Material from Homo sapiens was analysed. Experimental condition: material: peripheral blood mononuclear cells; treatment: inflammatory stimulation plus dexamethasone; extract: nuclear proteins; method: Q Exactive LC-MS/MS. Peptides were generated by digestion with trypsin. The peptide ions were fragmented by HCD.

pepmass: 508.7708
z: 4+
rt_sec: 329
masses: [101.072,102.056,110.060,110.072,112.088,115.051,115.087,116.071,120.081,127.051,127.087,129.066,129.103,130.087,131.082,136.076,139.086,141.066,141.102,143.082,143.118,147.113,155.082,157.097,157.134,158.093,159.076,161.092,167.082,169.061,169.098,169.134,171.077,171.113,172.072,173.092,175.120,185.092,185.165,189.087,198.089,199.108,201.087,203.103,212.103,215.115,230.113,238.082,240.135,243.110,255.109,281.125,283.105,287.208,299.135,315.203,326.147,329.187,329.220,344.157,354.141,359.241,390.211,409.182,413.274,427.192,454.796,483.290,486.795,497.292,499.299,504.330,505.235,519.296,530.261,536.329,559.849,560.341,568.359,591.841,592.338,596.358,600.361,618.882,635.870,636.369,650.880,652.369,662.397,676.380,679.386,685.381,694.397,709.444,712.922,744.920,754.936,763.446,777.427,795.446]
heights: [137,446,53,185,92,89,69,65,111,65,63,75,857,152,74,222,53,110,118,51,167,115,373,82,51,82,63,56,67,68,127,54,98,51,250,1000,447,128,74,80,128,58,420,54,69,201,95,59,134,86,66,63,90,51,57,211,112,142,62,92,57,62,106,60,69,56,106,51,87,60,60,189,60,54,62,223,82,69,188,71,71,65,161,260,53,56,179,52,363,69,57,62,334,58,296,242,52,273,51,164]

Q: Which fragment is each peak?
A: 175.120: y(1) +R | 413.274: y(7)++ | 486.795: y(8)++ +M(ox) | 536.329: y(9)++ +V | 600.361: y(10)++ +Q | 650.880: y(11)++ +T | 694.397: y(12)++ +S | 744.920: y(13)++ +T | 795.446: y(14)++ +T | 201.087: b(2) +AE | 158.093: y(1)-NH3 | 215.115: y(2)-NH3 | 596.358: y(5)-NH3 | 709.444: y(6)-NH3 | 454.796: y(8)-CH4SO++ | 504.330: y(9)-CH4SO++ | 568.359: y(10)-CH4SO++ | 591.841: y(10)-NH3++ | 618.882: y(11)-CH4SO++ | 662.397: y(12)-CH4SO++ | 712.922: y(13)-CH4SO++ | 763.446: y(14)-CH4SO++ | 354.141: b(5)-H2O | 173.092: a(2) | 230.113: a(3) | 172.072: int. GGG | 243.110: int. GGGA | 101.072: Imm-Q | 102.056: Imm-E | 112.088: Imm-R-NH3 | 592.338: y(10)-NH3++ isotope

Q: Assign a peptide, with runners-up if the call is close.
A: {"AEGGGATTSTQVM(ox)VIKRPGR": "firm"}